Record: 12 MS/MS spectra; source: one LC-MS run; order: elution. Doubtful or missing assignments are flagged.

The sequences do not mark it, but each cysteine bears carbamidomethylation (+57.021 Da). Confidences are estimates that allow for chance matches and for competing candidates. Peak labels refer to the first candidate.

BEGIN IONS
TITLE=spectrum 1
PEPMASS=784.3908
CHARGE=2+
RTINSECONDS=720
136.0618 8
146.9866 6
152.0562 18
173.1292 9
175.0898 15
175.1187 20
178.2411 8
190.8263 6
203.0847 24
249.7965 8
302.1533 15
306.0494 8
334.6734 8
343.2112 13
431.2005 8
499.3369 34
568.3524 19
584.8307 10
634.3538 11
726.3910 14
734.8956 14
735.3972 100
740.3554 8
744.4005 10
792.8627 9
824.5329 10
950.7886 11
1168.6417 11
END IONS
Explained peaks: y1 = 175.1187 | y4 = 499.3369 | b2 = 203.0847 | b3 = 302.1533 | b4 = 431.2005 | y5-H3PO4 = 568.3524 | y10-H3PO4 = 1168.6417 | y10-H3PO4 2+ = 584.8307 | y11-H3PO4 2+ = 634.3538 | y12-NH3 2+ = 740.3554 | a2 = 175.0898 | p-H3PO4 2+ = 735.3972
Peptide call: AMVESQQKS(ph)PVKR (firm, 98%)
Mass error: +5.2 ppm
Neutral mass: 1566.767 Da

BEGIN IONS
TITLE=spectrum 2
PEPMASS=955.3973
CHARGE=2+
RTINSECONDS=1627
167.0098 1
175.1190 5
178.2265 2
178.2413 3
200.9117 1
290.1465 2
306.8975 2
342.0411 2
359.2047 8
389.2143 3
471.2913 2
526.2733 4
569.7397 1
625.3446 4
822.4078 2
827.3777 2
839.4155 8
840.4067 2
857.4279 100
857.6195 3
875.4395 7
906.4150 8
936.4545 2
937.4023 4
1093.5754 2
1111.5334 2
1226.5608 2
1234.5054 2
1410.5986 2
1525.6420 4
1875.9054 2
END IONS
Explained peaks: y1 = 175.1190 | y2 = 290.1465 | y3 = 389.2143 | y4 = 526.2733 | y5 = 625.3446 | y9 = 1111.5334 | y10 = 1226.5608 | y12-H3PO4 = 1410.5986 | y13-H3PO4 = 1525.6420 | y14-H3PO4 2+ = 827.3777 | p-H3PO4 2+ = 906.4150
Peptide call: SAKDS(ph)DDEEEVVHVDR (good, 95%)
Mass error: +3.2 ppm
Neutral mass: 1908.780 Da

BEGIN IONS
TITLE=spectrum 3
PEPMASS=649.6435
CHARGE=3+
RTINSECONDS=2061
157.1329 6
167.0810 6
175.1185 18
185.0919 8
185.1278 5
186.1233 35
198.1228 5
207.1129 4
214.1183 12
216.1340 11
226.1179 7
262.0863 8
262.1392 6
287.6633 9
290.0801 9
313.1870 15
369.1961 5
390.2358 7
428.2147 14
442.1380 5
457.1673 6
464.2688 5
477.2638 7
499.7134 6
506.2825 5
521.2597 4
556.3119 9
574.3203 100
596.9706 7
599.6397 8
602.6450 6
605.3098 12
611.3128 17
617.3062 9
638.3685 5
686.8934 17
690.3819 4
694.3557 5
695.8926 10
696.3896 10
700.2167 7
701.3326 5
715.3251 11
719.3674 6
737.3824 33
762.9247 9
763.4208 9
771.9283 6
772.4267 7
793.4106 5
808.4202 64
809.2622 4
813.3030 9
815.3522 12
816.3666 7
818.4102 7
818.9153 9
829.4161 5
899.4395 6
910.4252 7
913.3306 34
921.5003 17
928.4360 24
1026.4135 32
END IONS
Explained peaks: y2 = 262.1392 | y3 = 390.2358 | y4 = 477.2638 | y5 = 574.3203 | y5 2+ = 287.6633 | y6 = 737.3824 | y6 2+ = 369.1961 | y7 = 808.4202 | y8 = 921.5003 | b2 = 214.1183 | b8 = 913.3306 | b8 2+ = 457.1673 | b9 = 1026.4135 | y5-H2O = 556.3119 | y6-H2O = 719.3674 | y15-H3PO4 2+ = 818.4102 | b8-H3PO4 = 815.3522 | b9-H3PO4 = 928.4360 | b10-H3PO4 2+ = 521.2597 | a2 = 186.1233 | int(IA-CO) = 157.1329 | int(PS-H2O) = 167.0810 | int(PS) = 185.0919 | int(IA) = 185.1278 | int(KS-H2O) = 198.1228 | int(KS) = 216.1340 | int(PSK) = 313.1870 | int(PSKD) = 428.2147 | y15-H3PO4 2+ isotope = 818.9153
Peptide call: NVS(ph)KSDSDLIAYPSKDK (tentative, 40%); NVSKS(ph)DSDLIAYPSKDK (speculative, 35%); NVSKSDS(ph)DLIAYPSKDK (speculative, 25%)
Localization is not certain.
Neutral mass: 1945.909 Da

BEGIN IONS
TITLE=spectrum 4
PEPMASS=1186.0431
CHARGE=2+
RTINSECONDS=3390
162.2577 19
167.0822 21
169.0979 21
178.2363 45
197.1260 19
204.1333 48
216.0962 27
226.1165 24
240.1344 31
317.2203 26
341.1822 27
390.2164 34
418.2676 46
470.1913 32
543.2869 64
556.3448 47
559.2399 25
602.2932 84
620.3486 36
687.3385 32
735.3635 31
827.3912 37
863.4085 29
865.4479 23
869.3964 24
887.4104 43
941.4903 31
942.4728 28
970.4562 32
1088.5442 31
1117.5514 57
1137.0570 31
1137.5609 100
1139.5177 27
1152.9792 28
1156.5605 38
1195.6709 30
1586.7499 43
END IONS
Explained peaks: y2 = 204.1333 | y3 = 317.2203 | y4 = 418.2676 | y6 = 620.3486 | y7 = 735.3635 | y11 = 1117.5514 | b3 = 216.0962 | b7 = 559.2399 | b8 = 687.3385 | b10 = 887.4104 | y16-H3PO4 = 1586.7499 | b10-H2O = 869.3964 | b11-H2O = 970.4562 | b13-H3PO4 = 1156.5605 | b18-H3PO4 2+ = 827.3912 | p-H3PO4 2+ = 1137.0570
Peptide call: AGSASQGKAETVS(ph)PGEVDAMTLGK (fair, 70%); AGSASQGKAET(ph)VSPGEVDAMTLGK (speculative, 20%)
Localization is not certain.
Neutral mass: 2370.072 Da

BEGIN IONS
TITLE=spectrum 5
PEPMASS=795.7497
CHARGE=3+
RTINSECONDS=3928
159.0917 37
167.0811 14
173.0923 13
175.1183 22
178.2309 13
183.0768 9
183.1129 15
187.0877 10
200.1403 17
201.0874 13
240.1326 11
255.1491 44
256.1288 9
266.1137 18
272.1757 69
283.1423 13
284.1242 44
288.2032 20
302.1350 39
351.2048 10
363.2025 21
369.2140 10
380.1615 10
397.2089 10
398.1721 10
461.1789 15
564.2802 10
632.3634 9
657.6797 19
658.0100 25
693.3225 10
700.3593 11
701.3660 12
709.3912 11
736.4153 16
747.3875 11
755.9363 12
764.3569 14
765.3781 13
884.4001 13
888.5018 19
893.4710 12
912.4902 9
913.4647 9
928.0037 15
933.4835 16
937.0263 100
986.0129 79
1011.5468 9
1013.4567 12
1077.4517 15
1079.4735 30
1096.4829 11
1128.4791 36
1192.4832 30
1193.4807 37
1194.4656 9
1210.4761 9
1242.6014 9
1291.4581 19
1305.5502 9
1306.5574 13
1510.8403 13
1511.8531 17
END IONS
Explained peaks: y5 = 632.3634 | y6 = 747.3875 | y8 = 933.4835 | y14 = 1510.8403 | y14 2+ = 755.9363 | y18 2+ = 986.0129 | b2 = 201.0874 | b3 = 302.1350 | y17-H3PO4 2+ = 888.5018 | y18-H3PO4 2+ = 937.0263 | b2-H2O = 183.0768 | b3-H2O = 284.1242 | b4-H2O = 397.2089 | a2 = 173.0923 | int(PPVS(ph)) = 461.1789 | y14 isotope = 1511.8531
Peptide call: EATLPPVS(ph)PPKAALSVDEVEKK (good, 90%)
Mass error: +1.4 ppm
Neutral mass: 2384.227 Da

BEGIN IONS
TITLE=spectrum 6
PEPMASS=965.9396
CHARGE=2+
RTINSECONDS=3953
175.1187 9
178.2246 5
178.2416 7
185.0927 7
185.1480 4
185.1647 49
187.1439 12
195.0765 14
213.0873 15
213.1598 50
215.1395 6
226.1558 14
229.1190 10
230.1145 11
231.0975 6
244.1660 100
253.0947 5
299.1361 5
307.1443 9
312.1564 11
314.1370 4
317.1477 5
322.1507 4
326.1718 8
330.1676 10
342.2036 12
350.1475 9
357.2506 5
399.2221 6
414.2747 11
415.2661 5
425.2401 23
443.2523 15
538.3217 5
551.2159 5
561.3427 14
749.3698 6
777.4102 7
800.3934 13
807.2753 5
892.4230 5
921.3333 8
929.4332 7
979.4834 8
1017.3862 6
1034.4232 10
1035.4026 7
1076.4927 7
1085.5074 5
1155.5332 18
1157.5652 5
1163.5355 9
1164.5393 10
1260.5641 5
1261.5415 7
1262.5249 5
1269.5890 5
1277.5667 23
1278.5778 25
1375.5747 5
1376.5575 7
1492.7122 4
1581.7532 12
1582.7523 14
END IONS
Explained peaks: y2 = 244.1660 | y3 = 357.2506 | y4 = 414.2747 | y5 = 561.3427 | y7 = 777.4102 | y9 = 979.4834 | b2 = 213.1598 | b3 = 342.2036 | b4 = 443.2523 | y2-H2O = 226.1558 | y10-H2O = 1076.4927 | y11-H3PO4 = 1163.5355 | y12-H3PO4 = 1277.5667 | b4-H2O = 425.2401 | b5-H2O = 538.3217 | a2 = 185.1647 | int(TI-CO) = 187.1439 | int(ET-H2O) = 213.0873 | int(TI) = 215.1395 | int(VE) = 229.1190 | int(ET) = 231.0975 | int(VET-H2O) = 312.1564 | int(VET) = 330.1676 | y11-H3PO4 isotope = 1164.5393 | y12-H3PO4 isotope = 1278.5778
Peptide call: IVETINS(ph)DSDSEFGIPK (fair, 75%); IVETINSDS(ph)DSEFGIPK (speculative, 20%)
Localization is not certain.
Neutral mass: 1929.865 Da

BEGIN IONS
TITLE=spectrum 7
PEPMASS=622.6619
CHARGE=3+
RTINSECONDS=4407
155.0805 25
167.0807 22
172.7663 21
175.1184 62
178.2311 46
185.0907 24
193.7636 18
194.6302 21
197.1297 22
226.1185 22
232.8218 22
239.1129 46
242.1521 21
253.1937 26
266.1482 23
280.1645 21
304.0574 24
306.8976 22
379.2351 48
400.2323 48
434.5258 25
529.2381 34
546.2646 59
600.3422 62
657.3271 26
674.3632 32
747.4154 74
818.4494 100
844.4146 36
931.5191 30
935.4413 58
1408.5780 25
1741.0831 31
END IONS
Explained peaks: y1 = 175.1184 | y3 = 400.2323 | y5 = 600.3422 | y6 = 747.4154 | y7 = 818.4494 | y8 = 931.5191 | b2 = 239.1129 | b9 = 935.4413 | int(PG) = 155.0805 | int(PS-H2O) = 167.0807 | int(PS) = 185.0907 | int(VP) = 197.1297 | int(PQ) = 226.1185
Peptide call: THPSVVPGCIAFSLPQR (good, 90%)
Mass error: +1.1 ppm
Neutral mass: 1864.964 Da

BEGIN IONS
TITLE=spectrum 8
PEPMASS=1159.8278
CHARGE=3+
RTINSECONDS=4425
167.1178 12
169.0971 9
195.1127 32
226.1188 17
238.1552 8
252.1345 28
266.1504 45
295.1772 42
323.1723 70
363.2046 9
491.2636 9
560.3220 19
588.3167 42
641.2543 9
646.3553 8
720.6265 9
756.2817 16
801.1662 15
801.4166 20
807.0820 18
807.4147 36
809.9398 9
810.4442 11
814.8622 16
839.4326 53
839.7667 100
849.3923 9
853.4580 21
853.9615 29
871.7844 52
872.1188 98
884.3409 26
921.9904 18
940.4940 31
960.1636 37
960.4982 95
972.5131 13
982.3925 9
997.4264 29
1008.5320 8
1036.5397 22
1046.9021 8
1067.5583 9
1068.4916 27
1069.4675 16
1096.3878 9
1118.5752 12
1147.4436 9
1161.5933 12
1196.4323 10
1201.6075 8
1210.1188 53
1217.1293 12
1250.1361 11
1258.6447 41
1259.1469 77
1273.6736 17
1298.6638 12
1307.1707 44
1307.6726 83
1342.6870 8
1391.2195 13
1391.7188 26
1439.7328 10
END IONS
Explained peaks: y16-H3PO4 2+ = 849.3923
Peptide call: VKAS(ph)PITNDGEDEFVPS(ph)DGLDKDEYAFSSGK (speculative, 10%); VKAS(ph)PITNDGEDEFVPSDGLDKDEYAFS(ph)SGK (speculative, 10%); VKAS(ph)PITNDGEDEFVPSDGLDKDEY(ph)AFSSGK (speculative, 10%); VKAS(ph)PITNDGEDEFVPSDGLDKDEYAFSS(ph)GK (speculative, 5%); other (fair, 65%)
Localization is not certain.
Neutral mass: 3476.462 Da

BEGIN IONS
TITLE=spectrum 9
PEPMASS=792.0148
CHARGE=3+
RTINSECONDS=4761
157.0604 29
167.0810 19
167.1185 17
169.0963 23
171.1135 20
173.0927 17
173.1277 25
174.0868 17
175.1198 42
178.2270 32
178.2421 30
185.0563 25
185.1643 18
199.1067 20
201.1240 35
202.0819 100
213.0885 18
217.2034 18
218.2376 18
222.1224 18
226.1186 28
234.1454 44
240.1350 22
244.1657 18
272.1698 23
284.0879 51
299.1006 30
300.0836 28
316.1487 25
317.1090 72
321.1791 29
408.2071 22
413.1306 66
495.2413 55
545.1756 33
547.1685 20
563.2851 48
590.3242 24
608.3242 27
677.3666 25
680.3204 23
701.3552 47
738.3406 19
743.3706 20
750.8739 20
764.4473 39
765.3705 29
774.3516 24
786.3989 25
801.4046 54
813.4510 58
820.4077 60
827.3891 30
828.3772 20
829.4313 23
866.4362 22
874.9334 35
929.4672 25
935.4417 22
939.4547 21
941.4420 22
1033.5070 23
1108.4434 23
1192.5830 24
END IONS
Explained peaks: y2 = 234.1454 | y3 = 321.1791 | y4 = 408.2071 | y5 = 495.2413 | y6 = 608.3242 | y8 = 820.4077 | b2 = 202.0819 | b3 = 317.1090 | b2-NH3 = 185.0563 | b3-H2O = 299.1006 | b3-NH3 = 300.0836 | a2 = 174.0868 | int(SDL) = 316.1487
Peptide call: NSDLFT(ph)VLSRSSS(ph)PDLSSSSK (speculative, 25%); NSDLFTVLSRSS(ph)S(ph)PDLSSSSK (speculative, 15%); NSDLFTVLSRS(ph)SS(ph)PDLSSSSK (speculative, 15%); NSDLFTVLS(ph)RSSS(ph)PDLSSSSK (speculative, 10%); other (speculative, 35%)
Localization is not certain.
Neutral mass: 2373.023 Da

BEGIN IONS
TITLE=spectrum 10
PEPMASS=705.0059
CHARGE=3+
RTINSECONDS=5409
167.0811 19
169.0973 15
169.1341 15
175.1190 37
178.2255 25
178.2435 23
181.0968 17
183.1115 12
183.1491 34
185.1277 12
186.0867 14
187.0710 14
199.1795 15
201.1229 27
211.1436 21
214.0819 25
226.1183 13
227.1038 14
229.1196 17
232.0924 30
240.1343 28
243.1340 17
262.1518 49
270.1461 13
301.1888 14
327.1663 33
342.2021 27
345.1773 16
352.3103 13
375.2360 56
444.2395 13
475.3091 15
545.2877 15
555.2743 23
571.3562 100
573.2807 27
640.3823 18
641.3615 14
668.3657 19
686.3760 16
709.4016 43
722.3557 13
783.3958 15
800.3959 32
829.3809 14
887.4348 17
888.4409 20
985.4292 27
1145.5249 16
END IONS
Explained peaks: y1 = 175.1190 | y2 = 262.1518 | y3 = 375.2360 | y5 = 571.3562 | y8 = 985.4292 | b3 = 232.0924 | b4 = 345.1773 | b5 = 444.2395 | b6 = 573.2807 | b7 = 686.3760 | y6-H3PO4 = 640.3823 | y7-H3PO4 = 800.3959 | y8-H3PO4 = 887.4348 | y12-H3PO4 = 1145.5249 | b3-H2O = 214.0819 | b4-H2O = 327.1663 | b6-H2O = 555.2743 | b7-H2O = 668.3657 | int(SI-H2O) = 183.1115 | int(LA) = 185.1277 | int(AGG) = 186.0867 | int(SI) = 201.1229 | int(VE) = 229.1196 | int(EL) = 243.1340 | int(IVE) = 342.2021
Peptide call: SGSIVELLAGGGSSCS(ph)PVLSR (firm, 98%)
Mass error: +1.7 ppm
Neutral mass: 2111.996 Da

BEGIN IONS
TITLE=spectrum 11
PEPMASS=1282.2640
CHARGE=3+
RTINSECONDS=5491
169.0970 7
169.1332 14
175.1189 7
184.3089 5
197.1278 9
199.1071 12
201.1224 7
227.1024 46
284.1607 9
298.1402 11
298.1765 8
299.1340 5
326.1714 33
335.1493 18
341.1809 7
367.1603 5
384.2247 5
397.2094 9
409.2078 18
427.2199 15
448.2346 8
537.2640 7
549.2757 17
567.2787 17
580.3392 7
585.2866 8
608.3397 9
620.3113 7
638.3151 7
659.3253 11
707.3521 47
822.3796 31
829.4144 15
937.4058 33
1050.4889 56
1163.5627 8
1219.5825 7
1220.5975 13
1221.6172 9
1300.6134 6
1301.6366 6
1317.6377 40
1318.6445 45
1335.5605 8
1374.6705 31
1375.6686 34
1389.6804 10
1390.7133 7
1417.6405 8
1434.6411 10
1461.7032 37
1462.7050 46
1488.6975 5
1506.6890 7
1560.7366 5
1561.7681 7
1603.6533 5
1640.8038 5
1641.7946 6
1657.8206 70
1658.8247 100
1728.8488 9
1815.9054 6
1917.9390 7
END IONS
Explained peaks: y1 = 175.1189 | y2 = 335.1493 | y3 = 448.2346 | y4 = 549.2757 | y5 = 620.3113 | y6 = 707.3521 | y7 = 822.3796 | y8 = 937.4058 | y9 = 1050.4889 | y10 = 1163.5627 | y11 = 1220.5975 | y12 = 1317.6377 | y12 2+ = 659.3253 | y13 = 1374.6705 | y14 = 1461.7032 | y16 = 1657.8206 | y16 2+ = 829.4144 | y17 = 1728.8488 | y18 = 1815.9054 | b16 = 1603.6533 | y12-NH3 = 1300.6134 | y16-NH3 = 1640.8038 | b15-H3PO4 = 1434.6411 | int(AP) = 169.0970 | int(PV-CO) = 169.1332 | int(PV) = 197.1278 | int(PE-CO) = 199.1071 | int(VT) = 201.1224 | int(PE) = 227.1024 | int(PVS) = 284.1607 | int(APE) = 298.1402 | int(SGPG) = 299.1340 | int(PEV) = 326.1714 | int(PVSG) = 341.1809 | int(VAPE) = 397.2094 | int(PEVT) = 427.2199 | int(PEVTSA) = 585.2866 | y12 isotope = 1318.6445 | y13 isotope = 1375.6686 | y14 isotope = 1462.7050 | y16-NH3 isotope = 1641.7946 | y16 isotope = 1658.8247
Peptide call: LAS(ph)PSGSTSS(ph)GLEVVAPEVTSAPVSGPGILDDSATICR (speculative, 15%); LAS(ph)PSGS(ph)TSSGLEVVAPEVTSAPVSGPGILDDSATICR (speculative, 15%); LAS(ph)PSGSTS(ph)SGLEVVAPEVTSAPVSGPGILDDSATICR (speculative, 15%); LAS(ph)PS(ph)GSTSSGLEVVAPEVTSAPVSGPGILDDSATICR (speculative, 10%); other (tentative, 45%)
Localization is not certain.
Neutral mass: 3843.770 Da

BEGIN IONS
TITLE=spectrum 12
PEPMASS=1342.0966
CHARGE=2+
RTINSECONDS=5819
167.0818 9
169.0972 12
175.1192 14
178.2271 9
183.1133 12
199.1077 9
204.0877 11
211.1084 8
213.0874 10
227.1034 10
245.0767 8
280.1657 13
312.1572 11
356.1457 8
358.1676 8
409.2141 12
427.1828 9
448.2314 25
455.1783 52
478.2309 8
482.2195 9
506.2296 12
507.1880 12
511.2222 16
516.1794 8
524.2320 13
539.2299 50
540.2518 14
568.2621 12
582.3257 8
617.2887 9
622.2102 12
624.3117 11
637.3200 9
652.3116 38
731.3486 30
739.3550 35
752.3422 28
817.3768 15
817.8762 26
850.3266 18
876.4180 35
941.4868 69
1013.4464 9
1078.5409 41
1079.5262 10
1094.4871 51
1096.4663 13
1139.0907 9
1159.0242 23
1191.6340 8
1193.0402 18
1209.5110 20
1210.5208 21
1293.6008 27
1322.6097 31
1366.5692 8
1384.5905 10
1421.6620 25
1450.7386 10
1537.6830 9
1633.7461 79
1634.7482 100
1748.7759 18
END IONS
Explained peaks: y1 = 175.1192 | y3 = 482.2195 | y6 = 739.3550 | y7 = 876.4180 | y9 = 1094.4871 | y10 = 1209.5110 | y11 = 1322.6097 | y12 = 1421.6620 | y14 = 1633.7461 | y14 2+ = 817.3768 | y15 = 1748.7759 | y21-H2O 2+ = 1193.0402 | b2-H3PO4 = 183.1133 | b3-H3PO4 = 280.1657 | int(PDV) = 312.1572 | int(DPDV) = 427.1828 | y14 2+ isotope = 817.8762 | y10 isotope = 1210.5208 | y14 isotope = 1634.7482
Peptide call: S(ph)LPSLEDIDPDVLDSMHSLGCFR (tentative, 60%); SLPS(ph)LEDIDPDVLDSMHSLGCFR (speculative, 35%)
Localization is not certain.
Neutral mass: 2682.179 Da

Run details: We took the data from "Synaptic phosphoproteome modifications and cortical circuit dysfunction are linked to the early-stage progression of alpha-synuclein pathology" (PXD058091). Sample: Mus musculus. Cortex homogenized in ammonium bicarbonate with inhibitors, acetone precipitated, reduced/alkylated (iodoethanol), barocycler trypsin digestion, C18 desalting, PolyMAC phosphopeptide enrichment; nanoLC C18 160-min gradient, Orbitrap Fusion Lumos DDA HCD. Experimental condition: strain: C57; material: sensorimotor cortex homogenate; treatment: monomeric alpha-synuclein (control); time: 3 months post-injection; extract: phosphopeptide enrichment (PolyMAC). The protease here was trypsin. Spectra from Orbitrap Fusion Lumos, fragmentation method HCD.